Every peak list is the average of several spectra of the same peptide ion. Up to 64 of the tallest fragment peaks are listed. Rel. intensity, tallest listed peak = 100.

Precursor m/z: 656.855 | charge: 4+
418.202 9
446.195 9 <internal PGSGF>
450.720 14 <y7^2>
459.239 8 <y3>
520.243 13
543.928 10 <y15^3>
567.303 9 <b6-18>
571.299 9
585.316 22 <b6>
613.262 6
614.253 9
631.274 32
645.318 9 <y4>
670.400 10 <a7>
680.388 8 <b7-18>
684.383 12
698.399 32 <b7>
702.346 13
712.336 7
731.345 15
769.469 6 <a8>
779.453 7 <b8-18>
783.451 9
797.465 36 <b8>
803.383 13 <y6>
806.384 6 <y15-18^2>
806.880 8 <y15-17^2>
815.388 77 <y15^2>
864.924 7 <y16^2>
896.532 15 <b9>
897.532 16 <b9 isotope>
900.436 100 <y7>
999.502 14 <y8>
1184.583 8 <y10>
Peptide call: LLEATGIVVVPGSGFGQVPGTWHFR (probable)
Mods: none | Backbone bonds with an ion: 11 of 24 | Residues the ladder does not order: L1-G6, P11-F15, G16-Q17, G20-T21, H23-R25

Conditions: Species: Zea mays. Fragment ions were generated by CID.